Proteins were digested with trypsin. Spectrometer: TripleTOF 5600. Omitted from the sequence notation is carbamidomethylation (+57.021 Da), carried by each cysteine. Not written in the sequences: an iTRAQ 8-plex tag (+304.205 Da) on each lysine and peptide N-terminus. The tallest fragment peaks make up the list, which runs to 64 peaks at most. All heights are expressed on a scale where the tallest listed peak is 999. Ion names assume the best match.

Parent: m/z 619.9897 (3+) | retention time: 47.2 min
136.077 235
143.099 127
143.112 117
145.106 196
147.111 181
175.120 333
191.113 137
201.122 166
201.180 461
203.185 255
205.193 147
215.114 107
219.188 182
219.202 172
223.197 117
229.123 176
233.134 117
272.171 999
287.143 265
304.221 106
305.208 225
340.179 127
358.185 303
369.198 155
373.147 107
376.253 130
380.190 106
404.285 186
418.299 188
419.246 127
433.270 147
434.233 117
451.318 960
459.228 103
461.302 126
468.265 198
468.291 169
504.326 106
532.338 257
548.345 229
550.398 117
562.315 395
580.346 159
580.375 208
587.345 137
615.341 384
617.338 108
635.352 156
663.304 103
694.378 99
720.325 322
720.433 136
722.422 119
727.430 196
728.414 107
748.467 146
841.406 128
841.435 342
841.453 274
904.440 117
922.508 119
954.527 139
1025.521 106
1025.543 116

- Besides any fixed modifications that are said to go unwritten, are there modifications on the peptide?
  Modifications to report: none.

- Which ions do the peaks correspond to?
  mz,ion
175.120,y1+
272.171,y2+
663.304,y5+
720.325,y6+
904.440,y8+
468.265,b1+
615.341,b2+
841.435,b4+
954.527,b5+
1025.543,b6+
694.378,b3-H2O+
587.345,a2+
136.077,imm Y

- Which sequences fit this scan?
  {"YFPELAIGFEDPR": "almost certain"}

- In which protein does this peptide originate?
  PABS domain-containing protein (Ahy_A07g034027, A0A445CB10), residues 198 to 210 (not unique: other genes encoding it, 1).

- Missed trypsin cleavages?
  None.